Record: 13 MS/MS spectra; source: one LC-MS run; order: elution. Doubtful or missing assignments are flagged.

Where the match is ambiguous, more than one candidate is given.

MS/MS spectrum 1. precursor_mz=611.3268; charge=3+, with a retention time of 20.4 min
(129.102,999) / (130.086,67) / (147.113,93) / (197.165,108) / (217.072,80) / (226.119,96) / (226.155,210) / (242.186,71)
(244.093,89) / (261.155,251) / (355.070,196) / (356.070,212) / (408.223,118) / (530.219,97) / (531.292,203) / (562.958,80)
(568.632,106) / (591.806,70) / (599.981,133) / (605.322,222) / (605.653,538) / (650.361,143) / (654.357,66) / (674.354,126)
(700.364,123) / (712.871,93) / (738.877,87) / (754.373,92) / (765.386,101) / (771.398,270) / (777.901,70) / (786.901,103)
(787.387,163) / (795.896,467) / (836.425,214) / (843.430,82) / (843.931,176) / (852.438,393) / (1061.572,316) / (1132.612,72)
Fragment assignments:
147.11  y1 +K
261.16  y2 +N
408.22  y3 +F
650.36  y5 +NK
765.39  y6 +D
836.43  y7 +A
1061.57  y9 +PK
531.29  y9 2+
1132.61  y10 +A
674.35  y12 2+ +SQ
738.88  y13 2+ +E
795.90  y14 2+ +N
852.44  y15 2+ +L
242.19  b2 +KL
700.36  b6
771.40  b7 +A
591.81  b11 2+
712.87  b13 2+ +NK
843.43  b15 2+ +FN
129.10  y1-H2O
130.09  y1-NH3
787.39  y14-NH3 2+
843.93  y15-NH3 2+
754.37  b7-NH3
777.90  b14-NH3 2+
605.32  p-H2O 3+
605.65  p-NH3 3+
226.16  internal PK
244.09  internal NE
654.36  internal PKADNK
Assignment: KLNESQAPKADNKFNK (0.75)
Precursor neutral mass: 1830.959 Da

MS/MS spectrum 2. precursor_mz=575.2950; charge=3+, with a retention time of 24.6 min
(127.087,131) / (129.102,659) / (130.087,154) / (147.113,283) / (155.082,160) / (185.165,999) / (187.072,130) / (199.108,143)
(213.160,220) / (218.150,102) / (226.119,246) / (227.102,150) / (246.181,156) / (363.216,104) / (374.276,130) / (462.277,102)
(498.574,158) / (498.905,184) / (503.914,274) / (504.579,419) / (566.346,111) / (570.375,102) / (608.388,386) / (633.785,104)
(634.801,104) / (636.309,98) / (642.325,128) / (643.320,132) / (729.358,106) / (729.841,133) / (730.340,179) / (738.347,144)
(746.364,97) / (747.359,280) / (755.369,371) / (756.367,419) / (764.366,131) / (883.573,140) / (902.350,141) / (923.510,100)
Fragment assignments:
147.11  y1 +K
246.18  y2 +V
374.28  y3 +K
608.39  y5 +PH
643.32  y12 2+
756.37  y14 2+ +PE
504.58  y14 3+
213.16  b2 +VI
129.10  y1-H2O
130.09  y1-NH3
729.36  y6-H2O
730.34  y6-NH3
634.80  y12-NH3 2+
185.17  a2
127.09  internal GP-CO
155.08  internal GP
199.11  internal PE-CO
226.12  internal GPA
227.10  internal PE
363.22  internal PHK
Assignment: VIPENGPAAQDPHKVK, carrying an aluminium ion in place of three protons (+23.958 Da) at an undetermined site (0.40)
Precursor neutral mass: 1722.863 Da

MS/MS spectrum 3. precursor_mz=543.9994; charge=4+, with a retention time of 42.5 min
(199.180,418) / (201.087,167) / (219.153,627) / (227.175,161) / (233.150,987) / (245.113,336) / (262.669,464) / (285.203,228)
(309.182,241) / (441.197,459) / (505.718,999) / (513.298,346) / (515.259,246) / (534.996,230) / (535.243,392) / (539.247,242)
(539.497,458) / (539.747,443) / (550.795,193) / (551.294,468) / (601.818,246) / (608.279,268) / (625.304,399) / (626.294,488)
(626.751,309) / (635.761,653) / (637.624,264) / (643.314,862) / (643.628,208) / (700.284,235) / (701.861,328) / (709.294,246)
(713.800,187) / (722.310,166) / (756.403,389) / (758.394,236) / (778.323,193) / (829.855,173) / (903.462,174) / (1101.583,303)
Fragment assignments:
245.11  y2 +PE
515.26  y5 +RGG
643.31  y6 +Q
756.40  y7 +I
903.46  y8 +F
285.20  b2 +RK
513.30  b4 +PM
441.20  b7 2+ +SQE(+23.96)
505.72  b8 2+ +E
635.76  b10 2+ +ME
709.29  b11 2+ +F
829.86  b13 2+ +IQ
643.63  b16 3+ +RGG
625.30  y6-H2O
626.29  y6-NH3
778.32  y13-H2O 2+
626.75  b10-H2O 2+
700.28  b11-H2O 2+
539.50  p-H2O 4+
539.75  p-NH3 4+
Assignment: RKPMSQEEMEFIQRGGPE, carrying an aluminium ion in place of three protons (+23.958 Da) at an undetermined site (0.90)
Precursor neutral mass: 2171.968 Da

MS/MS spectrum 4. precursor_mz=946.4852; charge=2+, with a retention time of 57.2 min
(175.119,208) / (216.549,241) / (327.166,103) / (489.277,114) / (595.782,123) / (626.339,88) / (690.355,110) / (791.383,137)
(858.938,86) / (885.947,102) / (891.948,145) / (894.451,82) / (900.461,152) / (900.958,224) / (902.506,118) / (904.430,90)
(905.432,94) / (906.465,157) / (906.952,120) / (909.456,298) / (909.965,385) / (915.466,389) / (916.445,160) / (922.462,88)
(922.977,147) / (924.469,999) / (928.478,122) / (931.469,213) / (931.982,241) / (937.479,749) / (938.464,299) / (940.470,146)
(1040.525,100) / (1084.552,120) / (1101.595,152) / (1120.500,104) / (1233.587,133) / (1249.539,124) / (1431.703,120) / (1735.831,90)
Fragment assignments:
175.12  y1 +R
489.28  y5
626.34  y6 +H
1101.60  y10
791.38  b8
905.43  b9 +N
1084.55  y10-NH3
1431.70  y13-NH3
327.17  b4-H2O
937.48  p-H2O 2+
Assignment: VASSVPVENFTIHGGLSR plus a sodium ion in place of a proton (+21.982 Da), site not determined (0.40)
Precursor neutral mass: 1890.956 Da

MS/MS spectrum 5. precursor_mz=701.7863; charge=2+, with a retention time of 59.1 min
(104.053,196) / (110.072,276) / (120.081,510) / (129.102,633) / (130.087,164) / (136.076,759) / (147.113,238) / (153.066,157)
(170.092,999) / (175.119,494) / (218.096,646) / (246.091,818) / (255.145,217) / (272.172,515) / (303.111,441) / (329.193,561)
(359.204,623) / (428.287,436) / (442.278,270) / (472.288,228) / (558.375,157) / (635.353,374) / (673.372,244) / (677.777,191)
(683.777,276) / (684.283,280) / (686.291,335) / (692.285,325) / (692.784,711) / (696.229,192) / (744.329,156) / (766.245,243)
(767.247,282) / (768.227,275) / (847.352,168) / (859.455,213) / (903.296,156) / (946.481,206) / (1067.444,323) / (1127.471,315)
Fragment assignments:
175.12  y1 +R
272.17  y2 +P
359.20  y3 +S
472.29  y4 +I
635.35  y5 +Y
246.09  b2 +NM
303.11  b3 +G
768.23  b6 +YYD(+23.96)
255.15  y2-NH3
218.10  a2
692.78  p-H2O 2+
104.05  imm(M)
136.08  imm(Y)
Assignment: NMGYYDYISPR + an aluminium ion in place of three protons (+23.958 Da) (site open) (0.90)
Taxon: Mus musculus | Precursor neutral mass: 1401.558 Da

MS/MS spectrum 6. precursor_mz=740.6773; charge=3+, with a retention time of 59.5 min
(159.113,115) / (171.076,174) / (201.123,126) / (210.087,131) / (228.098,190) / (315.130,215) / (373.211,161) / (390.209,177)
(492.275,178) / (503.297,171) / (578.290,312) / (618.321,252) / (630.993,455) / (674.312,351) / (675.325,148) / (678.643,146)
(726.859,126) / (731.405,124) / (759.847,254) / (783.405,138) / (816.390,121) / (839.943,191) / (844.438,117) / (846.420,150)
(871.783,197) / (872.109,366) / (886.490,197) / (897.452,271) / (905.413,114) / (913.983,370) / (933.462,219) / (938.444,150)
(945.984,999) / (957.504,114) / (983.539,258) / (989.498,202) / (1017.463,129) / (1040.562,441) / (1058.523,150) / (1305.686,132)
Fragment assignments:
674.31  y6
1058.52  y10
578.29  y11 2+ +P
1017.46  y18 2+
678.64  y18 3+
159.11  a2
Assignment: SVPQEEEIMPPSSLPSNNSR, carrying a sodium ion in place of a proton (+21.982 Da) at an undetermined site (0.40)
Precursor neutral mass: 2219.010 Da

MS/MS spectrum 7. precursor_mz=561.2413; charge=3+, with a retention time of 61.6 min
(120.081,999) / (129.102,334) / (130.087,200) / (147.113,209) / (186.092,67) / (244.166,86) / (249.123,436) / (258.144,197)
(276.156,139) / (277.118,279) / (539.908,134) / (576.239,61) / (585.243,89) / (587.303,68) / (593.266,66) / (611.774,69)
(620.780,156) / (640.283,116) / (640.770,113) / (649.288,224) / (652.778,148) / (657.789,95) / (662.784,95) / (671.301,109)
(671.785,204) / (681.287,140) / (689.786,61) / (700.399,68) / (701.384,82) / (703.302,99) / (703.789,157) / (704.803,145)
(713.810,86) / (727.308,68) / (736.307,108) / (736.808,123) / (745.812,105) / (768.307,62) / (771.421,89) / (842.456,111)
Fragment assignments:
147.11  y1 +K
276.16  y2 +E
652.78  y11 2+
703.30  y12 2+ +T
277.12  b2 +FE
129.10  y1-H2O
130.09  y1-NH3
258.14  y2-H2O
620.78  y11-CH4SO 2+
671.30  y12-CH4SO 2+
249.12  a2
539.91  p-CH4SO 3+
120.08  imm(F)
Assignment: FETPGVM(+15.99)QFSVEEK with a calcium ion in place of two protons (+37.947 Da); the site is not settled (0.20); else FETP(+15.99)GVMQFSVEEK + a calcium ion in place of two protons (+37.947 Da) (site open) (0.20)
Positional isomers that this scan does not fully resolve.
Precursor neutral mass: 1680.702 Da

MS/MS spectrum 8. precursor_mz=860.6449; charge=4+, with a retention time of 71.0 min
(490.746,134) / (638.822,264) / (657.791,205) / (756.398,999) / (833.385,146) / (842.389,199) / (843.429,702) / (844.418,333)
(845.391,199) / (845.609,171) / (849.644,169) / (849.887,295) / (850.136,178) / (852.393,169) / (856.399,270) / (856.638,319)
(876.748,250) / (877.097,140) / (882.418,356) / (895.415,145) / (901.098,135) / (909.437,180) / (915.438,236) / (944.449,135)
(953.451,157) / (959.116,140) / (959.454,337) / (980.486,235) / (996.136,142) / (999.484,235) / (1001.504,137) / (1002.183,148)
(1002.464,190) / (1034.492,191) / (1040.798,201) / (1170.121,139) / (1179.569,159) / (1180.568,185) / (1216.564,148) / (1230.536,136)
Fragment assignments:
756.40  y6
843.43  y7 +S
980.49  y8 +H
490.75  y8 2+
638.82  y12 2+
882.42  y24 3+
915.44  y25 3+ +V
959.12  y26 3+ +M
1230.54  b23 2+
1034.49  y9-NH3
959.45  y26 3+ isotope
Assignment: SSFDQMVSGTSFQRLIPEDGPAAHSPEQVQR, carrying a calcium ion in place of two protons (+37.947 Da) at an undetermined site (0.40)
Precursor neutral mass: 3438.550 Da

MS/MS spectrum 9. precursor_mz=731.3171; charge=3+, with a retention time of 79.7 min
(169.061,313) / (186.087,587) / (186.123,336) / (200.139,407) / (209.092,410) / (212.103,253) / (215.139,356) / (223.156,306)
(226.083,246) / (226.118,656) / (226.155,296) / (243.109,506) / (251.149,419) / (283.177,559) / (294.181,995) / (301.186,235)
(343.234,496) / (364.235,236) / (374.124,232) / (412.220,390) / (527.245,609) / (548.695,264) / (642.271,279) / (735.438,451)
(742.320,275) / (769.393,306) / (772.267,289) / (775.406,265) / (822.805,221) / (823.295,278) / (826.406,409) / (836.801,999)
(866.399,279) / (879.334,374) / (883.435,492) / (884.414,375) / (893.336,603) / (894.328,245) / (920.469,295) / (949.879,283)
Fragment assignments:
294.18  y2 +FK
742.32  y12 2+
186.09  b2 +GQ
548.70  b9 2+
772.27  b13 2+
836.80  b14 2+ +E
893.34  b15 2+ +L
949.88  b16 2+ +I
169.06  b2-NH3
Assignment: GQFNFDHPDAFDNELIFK with a calcium ion in place of two protons (+37.947 Da) (unlocalised) (0.35)
Precursor neutral mass: 2190.929 Da

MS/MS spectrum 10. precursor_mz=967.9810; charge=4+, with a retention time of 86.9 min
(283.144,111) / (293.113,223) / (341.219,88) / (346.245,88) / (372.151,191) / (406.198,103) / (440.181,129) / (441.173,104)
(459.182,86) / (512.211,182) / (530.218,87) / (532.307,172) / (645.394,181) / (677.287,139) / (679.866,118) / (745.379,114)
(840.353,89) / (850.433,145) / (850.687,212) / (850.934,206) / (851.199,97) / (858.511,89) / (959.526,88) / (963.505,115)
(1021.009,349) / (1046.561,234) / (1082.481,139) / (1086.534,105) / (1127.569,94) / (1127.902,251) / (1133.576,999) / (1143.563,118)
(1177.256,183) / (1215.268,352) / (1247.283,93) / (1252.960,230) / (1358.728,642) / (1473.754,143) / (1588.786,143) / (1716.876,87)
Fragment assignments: no ion series assigned
Assignment: no confident match
Precursor neutral mass: 3867.895 Da

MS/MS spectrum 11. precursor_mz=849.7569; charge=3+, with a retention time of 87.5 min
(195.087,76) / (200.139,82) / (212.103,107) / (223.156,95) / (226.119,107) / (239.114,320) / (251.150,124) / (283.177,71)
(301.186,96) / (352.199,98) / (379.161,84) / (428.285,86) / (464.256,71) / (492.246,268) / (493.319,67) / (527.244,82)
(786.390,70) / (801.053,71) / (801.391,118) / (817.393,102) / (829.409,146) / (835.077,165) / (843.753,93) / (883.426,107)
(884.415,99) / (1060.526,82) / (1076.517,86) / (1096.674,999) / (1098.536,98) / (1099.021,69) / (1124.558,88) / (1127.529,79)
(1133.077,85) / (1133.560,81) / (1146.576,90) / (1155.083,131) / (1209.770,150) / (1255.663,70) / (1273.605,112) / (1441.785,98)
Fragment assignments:
493.32  y4
1098.54  y18 2+
1155.08  y19 2+ +L
239.11  b2 +TH
352.20  b3 +L
1146.58  y19-NH3 2+
843.75  p-H2O 3+
Assignment: THLTELQRFLDTAFDLDAFKK plus a calcium ion in place of two protons (+37.947 Da), site not determined (0.40)
Precursor neutral mass: 2546.249 Da

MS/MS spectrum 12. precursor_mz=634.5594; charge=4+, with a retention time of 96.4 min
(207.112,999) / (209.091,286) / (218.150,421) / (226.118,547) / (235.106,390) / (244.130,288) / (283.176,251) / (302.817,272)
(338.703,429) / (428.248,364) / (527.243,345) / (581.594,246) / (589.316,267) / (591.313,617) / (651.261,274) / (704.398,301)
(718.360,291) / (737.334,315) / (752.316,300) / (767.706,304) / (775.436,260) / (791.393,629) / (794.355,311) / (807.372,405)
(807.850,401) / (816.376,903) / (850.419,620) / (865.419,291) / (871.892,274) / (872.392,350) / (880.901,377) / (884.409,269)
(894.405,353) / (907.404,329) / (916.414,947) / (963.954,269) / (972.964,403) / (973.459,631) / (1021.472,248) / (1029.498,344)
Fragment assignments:
218.15  y2 +AK
589.32  y5 +EEI
718.36  y6 +E
865.42  y7 +F
737.33  y12 2+
816.38  y14 2+ +GT
880.90  y15 2+ +E
916.41  y16 2+ +A
972.96  y17 2+ +I
1029.50  y18 2+ +L
767.71  y20 3+ +DK
791.39  y21 3+ +A
235.11  b2 +YA
591.31  b5 +DKL
704.40  b6 +I
775.44  b7 +A
807.37  y14-H2O 2+
807.85  y14-NH3 2+
871.89  y15-H2O 2+
872.39  y15-NH3 2+
907.40  y16-H2O 2+
963.95  y17-H2O 2+
207.11  a2
244.13  internal DK
428.25  internal ADKL
973.46  y17 2+ isotope
Assignment: YADKLIAEGTVTLQEFEEEIAK plus a calcium ion in place of two protons (+37.947 Da), site not determined (0.90)
Taxon: Mus musculus | Precursor neutral mass: 2534.208 Da

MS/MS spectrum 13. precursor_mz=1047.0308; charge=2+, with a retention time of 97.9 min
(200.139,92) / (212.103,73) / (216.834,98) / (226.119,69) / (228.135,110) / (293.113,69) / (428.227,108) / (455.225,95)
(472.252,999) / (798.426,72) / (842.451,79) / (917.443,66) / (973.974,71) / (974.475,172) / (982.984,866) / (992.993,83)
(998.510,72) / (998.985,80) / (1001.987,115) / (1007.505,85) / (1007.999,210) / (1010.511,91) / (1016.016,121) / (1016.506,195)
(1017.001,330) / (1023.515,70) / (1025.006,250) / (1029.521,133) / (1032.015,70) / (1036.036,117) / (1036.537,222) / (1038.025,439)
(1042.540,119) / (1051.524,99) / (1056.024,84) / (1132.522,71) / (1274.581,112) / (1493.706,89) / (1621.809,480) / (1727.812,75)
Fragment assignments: no ion series assigned
Assignment: no peptide assigned
Precursor neutral mass: 2092.047 Da

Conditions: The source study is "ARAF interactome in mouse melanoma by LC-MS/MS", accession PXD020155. This one is from Mus musculus. Conditions of this sample: strain: NRAS-mutated mouse melanoma cells; material: cultured melanoma cells; medium: HAM F-12 with 10% fetal bovine serum; extract: anti-ARAF immunoprecipitation, on-bead tryptic digest. Digestion protease: trypsin. Spectra from Q Exactive HF-X, fragmentation method HCD.